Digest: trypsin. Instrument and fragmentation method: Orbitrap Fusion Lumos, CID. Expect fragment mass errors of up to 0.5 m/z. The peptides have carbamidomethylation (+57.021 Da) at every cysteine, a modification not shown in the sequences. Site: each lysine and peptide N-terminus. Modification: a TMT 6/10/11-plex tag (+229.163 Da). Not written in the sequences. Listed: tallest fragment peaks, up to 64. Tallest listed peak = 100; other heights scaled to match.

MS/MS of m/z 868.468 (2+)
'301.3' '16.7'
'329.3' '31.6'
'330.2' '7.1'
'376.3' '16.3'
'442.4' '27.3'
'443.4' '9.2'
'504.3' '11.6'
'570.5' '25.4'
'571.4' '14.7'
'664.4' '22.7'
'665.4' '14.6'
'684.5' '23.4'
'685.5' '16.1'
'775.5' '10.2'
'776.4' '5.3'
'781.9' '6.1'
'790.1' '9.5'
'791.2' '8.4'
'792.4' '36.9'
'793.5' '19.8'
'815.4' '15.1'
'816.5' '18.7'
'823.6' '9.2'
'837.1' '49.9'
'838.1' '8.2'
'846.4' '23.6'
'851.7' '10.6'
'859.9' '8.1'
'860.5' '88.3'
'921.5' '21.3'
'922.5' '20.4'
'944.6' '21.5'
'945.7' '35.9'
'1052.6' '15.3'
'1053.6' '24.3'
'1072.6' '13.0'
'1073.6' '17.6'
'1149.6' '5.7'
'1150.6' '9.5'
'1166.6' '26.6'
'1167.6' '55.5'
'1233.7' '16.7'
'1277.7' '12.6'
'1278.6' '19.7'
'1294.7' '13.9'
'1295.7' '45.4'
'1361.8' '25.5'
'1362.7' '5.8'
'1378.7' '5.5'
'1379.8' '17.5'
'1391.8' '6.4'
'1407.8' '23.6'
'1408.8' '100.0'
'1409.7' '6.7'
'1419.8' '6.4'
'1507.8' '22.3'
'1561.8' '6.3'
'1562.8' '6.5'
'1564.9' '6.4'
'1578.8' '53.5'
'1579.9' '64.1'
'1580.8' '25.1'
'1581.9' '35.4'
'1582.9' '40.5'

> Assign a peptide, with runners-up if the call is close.
VLQNMEQCQK
Confidence in the match: high, 99%

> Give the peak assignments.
{"a1+": 301.3, "b1+": 329.3, "y1+": 376.3, "b2+": 442.4, "b2+ iso1": 443.4, "y2+": 504.3, "b3+": 570.5, "y3+": 664.4, "b4+": 684.5, "y4-NH3+": 775.5, "y4-NH3+ iso1": 776.4, "y4+": 792.4, "y4+ iso1": 793.5, "b5+": 815.4, "parent-H2O++": 859.9, "y5+": 921.5, "b6+": 944.6, "y6+": 1052.6, "b7+": 1072.6, "y7-NH3+": 1149.6, "y7+": 1166.6, "y8-NH3+": 1277.7, "y8+": 1294.7, "y9+": 1407.8}

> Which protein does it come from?
Protein SAAL1 (SAAL1, Q96ER3), residues 359 to 368.